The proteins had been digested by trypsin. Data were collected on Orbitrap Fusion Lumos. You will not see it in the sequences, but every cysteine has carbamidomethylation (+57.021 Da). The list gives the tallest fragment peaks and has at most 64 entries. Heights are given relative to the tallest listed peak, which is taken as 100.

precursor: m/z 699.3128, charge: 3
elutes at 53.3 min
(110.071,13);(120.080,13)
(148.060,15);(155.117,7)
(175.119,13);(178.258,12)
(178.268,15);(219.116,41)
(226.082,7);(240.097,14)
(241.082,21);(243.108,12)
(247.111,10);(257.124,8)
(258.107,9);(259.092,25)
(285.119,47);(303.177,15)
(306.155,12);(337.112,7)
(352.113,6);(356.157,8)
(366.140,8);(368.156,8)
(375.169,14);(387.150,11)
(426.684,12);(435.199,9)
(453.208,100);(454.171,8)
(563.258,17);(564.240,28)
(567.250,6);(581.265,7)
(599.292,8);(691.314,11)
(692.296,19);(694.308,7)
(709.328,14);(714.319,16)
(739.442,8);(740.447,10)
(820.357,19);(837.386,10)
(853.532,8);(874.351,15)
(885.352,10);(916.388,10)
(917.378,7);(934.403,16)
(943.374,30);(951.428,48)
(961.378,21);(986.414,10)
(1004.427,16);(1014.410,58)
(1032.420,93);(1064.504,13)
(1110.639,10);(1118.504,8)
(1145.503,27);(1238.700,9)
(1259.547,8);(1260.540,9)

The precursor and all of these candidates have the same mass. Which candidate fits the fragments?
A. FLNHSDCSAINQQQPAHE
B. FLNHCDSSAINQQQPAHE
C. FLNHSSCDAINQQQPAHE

(A)

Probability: 0.99
Identified fragments: 110.071 (imm(H)), 120.080 (imm(F)), 148.060 (y_1), 243.108 (internal NQ), 257.124 (internal QQ), 285.119 (y_2), 306.155 (internal PAH), 356.157 (y_3), 435.199 (y_4-H2O), 453.208 (y_4), 454.171 (internal NHSD), 563.258 (y_5-H2O), 564.240 (y_5-NH3), 581.265 (y_5), 599.292 (b_5), 691.314 (y_6-H2O), 692.296 (y_6-NH3), 694.308 (b_12(2+)), 709.328 (y_6), 714.319 (b_6), 820.357 (y_7-NH3), 837.386 (y_7), 874.351 (b_7), 934.403 (y_8-NH3), 943.374 (b_8-H2O), 951.428 (y_8), 961.378 (b_8), 1004.427 (a_9), 1014.410 (b_9-H2O), 1032.420 (b_9), 1064.504 (y_9), 1145.503 (b_10), 1259.547 (b_11), 1260.540 (b_11 13C)